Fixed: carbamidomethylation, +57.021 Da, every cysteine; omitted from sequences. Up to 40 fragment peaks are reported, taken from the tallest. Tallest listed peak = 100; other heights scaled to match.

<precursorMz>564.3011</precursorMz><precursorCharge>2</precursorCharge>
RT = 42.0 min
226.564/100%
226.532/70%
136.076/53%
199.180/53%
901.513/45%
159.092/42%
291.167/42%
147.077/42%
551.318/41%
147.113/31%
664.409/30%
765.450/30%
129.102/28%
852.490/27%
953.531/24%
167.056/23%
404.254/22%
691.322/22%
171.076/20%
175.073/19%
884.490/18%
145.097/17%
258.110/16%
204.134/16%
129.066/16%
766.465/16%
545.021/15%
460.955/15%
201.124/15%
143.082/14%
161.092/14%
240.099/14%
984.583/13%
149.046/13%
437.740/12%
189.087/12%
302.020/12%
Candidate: SSTSTIFLSGK
Estimated probability: 99%
Mods: none | Theoretical neutral mass: 1126.5870 Da | Precursor mass error: +0.6 ppm | Matched intensity: 36% | Cleavages seen: 9 of 10 | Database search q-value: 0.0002
Fragment assignments: 147.113 y1; 204.134 y2; 291.167 y3; 404.254 y4; 551.318 y5; 664.409 y6; 765.450 y7; 852.490 y8; 953.531 y9; 175.073 b2; 129.102 y1-H2O; 258.110 b3-H2O; 147.077 a2

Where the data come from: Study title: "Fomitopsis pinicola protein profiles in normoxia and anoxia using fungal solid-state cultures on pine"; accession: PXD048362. organism=Fomitopsis pinicola. The protein sample was treated with trypsin for digestion. For these measurements the instrument was Orbitrap Exploris 480.